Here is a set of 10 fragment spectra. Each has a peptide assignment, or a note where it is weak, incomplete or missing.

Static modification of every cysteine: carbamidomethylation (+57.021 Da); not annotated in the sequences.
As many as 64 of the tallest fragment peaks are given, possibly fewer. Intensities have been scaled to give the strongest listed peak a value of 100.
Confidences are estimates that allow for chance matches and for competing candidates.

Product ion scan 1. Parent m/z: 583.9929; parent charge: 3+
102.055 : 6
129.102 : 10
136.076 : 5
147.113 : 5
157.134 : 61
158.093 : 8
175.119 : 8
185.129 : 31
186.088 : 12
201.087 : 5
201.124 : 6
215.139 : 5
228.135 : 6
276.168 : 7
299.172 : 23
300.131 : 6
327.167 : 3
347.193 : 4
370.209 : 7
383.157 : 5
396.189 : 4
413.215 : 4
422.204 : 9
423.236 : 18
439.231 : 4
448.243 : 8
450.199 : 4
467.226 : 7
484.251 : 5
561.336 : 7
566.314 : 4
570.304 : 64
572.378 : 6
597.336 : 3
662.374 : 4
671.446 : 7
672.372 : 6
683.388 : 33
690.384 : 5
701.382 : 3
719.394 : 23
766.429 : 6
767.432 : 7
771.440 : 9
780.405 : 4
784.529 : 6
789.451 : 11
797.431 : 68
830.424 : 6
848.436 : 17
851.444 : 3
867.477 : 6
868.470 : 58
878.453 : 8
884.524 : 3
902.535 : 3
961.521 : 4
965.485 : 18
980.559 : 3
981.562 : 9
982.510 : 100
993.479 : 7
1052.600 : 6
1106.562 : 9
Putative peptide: (ac)-NNIAKALNANIFFTR isolated at M+1 (90%)
Modified residues: acetylation on the N-terminus
Molecular formula: C79H125N23O22
Theoretical neutral mass: 1747.9370 Da
Intensity explained: 66%
Bond coverage: 8 of 14
Labelled peaks:
| m/z | ion |
|---|---|
| 982.510 | y(8) |
| 797.431 | y(6) |
| 570.304 | y(4) |
| 157.134 | IA-CO internal |
| 868.470 | y(7) |
| 683.388 | y(5) |
| 185.129 | IA internal |
| 299.172 | NIA internal |
| 423.236 | y(3) |
| 965.485 | y(8)-NH3 |
| 186.088 | NA internal |
| 175.119 | y(1) |
| 158.093 | y(1)-NH3 |
| 276.168 | y(2) |
| 370.209 | ALNA internal |
| 228.135 | NI internal |
| 300.131 | NAN internal |
| 396.189 | FFT internal |
| 780.405 | y(6)-NH3 |
| 413.215 | LNAN internal |
| 851.444 | y(7)-NH3 |

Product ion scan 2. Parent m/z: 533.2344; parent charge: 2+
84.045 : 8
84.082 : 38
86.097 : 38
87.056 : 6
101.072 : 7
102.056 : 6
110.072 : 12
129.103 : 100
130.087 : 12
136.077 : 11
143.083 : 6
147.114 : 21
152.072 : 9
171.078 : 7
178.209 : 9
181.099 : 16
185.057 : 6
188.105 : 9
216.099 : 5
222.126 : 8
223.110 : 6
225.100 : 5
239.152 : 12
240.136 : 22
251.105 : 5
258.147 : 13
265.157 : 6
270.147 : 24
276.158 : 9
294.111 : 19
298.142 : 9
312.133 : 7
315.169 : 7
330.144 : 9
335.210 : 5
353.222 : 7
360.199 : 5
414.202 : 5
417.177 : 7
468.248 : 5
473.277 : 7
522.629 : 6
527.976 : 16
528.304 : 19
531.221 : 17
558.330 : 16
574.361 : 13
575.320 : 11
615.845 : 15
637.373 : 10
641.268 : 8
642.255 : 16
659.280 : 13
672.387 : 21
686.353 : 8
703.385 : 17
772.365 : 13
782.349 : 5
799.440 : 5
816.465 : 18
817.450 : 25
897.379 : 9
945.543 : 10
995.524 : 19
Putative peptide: no reliable match

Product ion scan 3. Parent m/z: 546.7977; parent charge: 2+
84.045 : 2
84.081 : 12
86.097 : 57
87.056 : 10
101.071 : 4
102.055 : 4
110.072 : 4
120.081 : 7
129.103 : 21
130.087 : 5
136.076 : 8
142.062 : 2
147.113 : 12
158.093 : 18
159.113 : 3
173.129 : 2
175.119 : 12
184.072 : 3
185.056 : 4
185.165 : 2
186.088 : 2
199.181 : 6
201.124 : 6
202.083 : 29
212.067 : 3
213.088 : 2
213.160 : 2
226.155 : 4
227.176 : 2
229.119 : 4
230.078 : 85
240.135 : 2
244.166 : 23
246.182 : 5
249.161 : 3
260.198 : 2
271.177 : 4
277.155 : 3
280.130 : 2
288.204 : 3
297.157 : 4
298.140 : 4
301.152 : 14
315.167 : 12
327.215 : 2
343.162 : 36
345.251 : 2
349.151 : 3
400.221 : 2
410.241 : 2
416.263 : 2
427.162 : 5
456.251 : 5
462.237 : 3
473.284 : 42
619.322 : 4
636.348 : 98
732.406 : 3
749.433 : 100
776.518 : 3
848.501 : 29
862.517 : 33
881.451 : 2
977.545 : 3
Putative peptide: not identified

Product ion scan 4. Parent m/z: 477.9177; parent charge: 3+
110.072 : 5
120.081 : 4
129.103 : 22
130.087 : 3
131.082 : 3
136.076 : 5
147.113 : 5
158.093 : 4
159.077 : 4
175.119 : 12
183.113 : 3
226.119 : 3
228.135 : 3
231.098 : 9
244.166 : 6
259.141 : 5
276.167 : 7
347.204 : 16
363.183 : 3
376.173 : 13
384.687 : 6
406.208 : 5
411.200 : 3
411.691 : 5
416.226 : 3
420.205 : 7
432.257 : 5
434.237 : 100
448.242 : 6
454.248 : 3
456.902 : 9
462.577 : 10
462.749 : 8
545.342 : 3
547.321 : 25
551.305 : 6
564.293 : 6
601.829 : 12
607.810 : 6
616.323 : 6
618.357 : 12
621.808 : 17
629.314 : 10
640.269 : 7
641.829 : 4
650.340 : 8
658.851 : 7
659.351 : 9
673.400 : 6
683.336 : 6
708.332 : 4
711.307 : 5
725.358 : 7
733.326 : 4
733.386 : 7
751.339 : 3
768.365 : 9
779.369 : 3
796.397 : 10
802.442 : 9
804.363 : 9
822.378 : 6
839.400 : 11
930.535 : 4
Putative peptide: none found

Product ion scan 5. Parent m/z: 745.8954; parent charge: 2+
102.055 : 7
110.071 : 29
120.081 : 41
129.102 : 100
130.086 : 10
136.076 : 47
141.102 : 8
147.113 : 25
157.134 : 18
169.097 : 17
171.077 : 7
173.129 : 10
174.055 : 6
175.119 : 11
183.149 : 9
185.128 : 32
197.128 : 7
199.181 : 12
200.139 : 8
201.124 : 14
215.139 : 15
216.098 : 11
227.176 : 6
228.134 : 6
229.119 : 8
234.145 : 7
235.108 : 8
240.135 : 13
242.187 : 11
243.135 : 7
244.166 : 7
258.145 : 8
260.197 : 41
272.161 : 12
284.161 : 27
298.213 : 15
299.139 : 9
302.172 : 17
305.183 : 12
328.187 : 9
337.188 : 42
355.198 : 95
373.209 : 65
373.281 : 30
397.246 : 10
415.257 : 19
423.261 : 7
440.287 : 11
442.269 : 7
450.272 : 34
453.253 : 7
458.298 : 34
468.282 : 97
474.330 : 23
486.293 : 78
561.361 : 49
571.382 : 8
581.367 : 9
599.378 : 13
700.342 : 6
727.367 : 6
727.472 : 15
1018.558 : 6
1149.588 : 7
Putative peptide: unassigned

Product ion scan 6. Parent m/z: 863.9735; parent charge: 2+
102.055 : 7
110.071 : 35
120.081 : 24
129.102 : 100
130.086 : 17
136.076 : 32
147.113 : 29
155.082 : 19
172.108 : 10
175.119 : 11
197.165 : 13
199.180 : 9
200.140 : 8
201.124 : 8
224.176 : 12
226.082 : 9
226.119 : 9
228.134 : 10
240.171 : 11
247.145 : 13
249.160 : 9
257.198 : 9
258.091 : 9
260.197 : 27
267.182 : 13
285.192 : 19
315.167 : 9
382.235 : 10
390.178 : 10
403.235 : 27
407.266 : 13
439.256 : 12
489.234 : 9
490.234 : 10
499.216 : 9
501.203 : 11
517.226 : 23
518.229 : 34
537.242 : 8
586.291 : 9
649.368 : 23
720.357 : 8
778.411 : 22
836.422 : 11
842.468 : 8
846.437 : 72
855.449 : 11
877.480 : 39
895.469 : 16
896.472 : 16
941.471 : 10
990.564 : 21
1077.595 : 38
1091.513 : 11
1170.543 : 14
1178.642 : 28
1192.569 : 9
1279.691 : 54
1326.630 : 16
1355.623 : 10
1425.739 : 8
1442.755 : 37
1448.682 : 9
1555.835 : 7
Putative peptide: no reliable match

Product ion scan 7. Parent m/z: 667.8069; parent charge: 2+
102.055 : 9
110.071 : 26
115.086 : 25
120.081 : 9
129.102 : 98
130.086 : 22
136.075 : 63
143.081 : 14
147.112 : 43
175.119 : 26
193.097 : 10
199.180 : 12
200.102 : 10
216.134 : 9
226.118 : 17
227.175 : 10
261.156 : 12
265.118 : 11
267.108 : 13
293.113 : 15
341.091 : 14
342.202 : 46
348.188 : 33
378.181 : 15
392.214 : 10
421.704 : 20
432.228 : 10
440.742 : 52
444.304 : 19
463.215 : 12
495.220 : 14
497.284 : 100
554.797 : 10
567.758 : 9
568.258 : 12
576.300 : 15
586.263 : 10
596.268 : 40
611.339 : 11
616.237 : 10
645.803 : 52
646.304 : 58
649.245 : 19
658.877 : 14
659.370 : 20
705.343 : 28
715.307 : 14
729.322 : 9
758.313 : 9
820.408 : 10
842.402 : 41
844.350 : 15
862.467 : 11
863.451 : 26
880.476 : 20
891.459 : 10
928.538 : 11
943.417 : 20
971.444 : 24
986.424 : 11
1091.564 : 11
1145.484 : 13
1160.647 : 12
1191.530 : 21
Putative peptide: (ac)-VGYEHELDSNK isolated at M+2 (99%)
Modified residues: acetylation on the N-terminus
Molecular formula: C57H85N15O22
Theoretical neutral mass: 1331.5994 Da
Intensity explained: 39%
Bond coverage: 10 of 10
Labelled peaks:
| m/z | ion |
|---|---|
| 129.102 | y(1)-H2O |
| 136.075 | imm Y |
| 147.112 | y(1) |
| 842.402 | y(7) |
| 596.268 | y(10) 2+ |
| 348.188 | y(3) |
| 705.343 | y(6) |
| 110.071 | imm H |
| 971.444 | y(8) |
| 130.086 | y(1)-NH3 |
| 1191.530 | y(10) |
| 421.704 | y(7) 2+ |
| 576.300 | y(5) |
| 495.220 | HELD internal |
| 463.215 | y(4) |
| 568.258 | y(9) 2+ 13C |
| 261.156 | y(2) |
| 102.055 | imm E |
| 567.758 | y(9) 2+ |

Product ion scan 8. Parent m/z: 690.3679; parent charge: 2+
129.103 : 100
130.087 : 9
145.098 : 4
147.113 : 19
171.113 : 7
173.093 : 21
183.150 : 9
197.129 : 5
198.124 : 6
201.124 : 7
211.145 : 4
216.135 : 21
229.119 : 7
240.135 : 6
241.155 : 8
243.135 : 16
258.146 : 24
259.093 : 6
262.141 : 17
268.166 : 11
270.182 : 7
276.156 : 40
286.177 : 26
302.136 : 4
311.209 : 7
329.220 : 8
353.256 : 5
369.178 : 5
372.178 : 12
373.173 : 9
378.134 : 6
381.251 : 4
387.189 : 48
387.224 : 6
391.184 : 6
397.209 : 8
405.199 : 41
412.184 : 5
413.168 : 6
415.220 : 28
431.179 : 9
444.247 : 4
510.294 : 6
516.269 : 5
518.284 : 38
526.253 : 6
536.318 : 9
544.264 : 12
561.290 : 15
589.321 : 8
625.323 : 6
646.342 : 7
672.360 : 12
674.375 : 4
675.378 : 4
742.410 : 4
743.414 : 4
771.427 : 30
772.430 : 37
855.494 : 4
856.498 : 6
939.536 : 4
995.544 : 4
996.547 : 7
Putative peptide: no confident match

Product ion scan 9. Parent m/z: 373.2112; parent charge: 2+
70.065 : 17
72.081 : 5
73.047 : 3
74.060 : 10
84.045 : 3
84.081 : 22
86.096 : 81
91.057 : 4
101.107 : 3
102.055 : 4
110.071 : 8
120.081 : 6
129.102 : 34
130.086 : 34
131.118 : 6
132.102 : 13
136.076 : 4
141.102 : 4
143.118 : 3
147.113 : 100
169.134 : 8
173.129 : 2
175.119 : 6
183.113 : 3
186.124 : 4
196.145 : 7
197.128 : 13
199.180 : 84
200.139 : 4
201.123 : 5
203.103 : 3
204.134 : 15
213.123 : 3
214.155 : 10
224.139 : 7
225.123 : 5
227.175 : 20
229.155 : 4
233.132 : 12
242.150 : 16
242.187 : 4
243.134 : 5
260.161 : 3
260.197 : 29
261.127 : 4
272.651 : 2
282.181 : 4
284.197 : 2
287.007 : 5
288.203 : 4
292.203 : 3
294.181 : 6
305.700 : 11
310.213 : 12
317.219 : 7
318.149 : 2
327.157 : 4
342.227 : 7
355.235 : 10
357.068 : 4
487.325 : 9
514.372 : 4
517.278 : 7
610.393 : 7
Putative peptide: (ac)-N(deam)TGIGLK (80%); alternatively (ac)-NTGIGLK isolated at M+1 (5%)
Deamidation and a 13C precursor both add about 1 Da.
Labelled peaks (best match):
| m/z | ion |
|---|---|
| 147.113 | y(1) |
| 86.096 | imm L/I |
| 130.086 | y(1)-NH3 |
| 129.102 | y(1)-H2O |
| 260.197 | y(2) |
| 84.081 | imm K-NH3 |
| 74.060 | imm T |
| 487.325 | y(5) |
| 317.219 | y(3) |
| 242.187 | y(2)-H2O |
| 101.107 | imm K |
| 284.197 | IGL internal |

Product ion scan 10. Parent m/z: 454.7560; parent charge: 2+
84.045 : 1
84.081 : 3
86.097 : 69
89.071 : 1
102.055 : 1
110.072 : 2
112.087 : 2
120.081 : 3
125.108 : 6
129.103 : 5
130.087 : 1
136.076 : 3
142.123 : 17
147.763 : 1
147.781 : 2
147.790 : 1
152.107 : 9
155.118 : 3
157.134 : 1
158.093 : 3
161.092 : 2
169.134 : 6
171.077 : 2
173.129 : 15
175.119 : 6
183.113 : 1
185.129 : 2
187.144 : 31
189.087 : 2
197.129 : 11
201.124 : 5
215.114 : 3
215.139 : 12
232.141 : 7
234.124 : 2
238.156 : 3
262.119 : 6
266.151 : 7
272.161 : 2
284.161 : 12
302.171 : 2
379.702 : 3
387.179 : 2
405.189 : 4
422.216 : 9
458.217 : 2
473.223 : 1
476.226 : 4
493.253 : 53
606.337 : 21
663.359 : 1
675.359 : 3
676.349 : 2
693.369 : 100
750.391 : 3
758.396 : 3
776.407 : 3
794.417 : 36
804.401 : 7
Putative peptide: (ac)-FILNFGR (90%)
Modified residues: acetylation on the N-terminus
Molecular formula: C44H65N11O10
Theoretical neutral mass: 907.4916 Da
Intensity explained: 32%
Bond coverage: 4 of 6
Labelled peaks:
| m/z | ion |
|---|---|
| 86.097 | imm L/I |
| 493.253 | y(4) |
| 606.337 | y(5) |
| 232.141 | y(2) |
| 175.119 | y(1) |
| 476.226 | y(4)-NH3 |
| 215.114 | y(2)-NH3 |
| 120.081 | imm F |
| 158.093 | y(1)-NH3 |
| 112.087 | imm R-NH3 |

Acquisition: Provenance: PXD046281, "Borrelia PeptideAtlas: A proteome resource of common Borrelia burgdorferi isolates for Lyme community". The sample originates from Borreliella burgdorferi.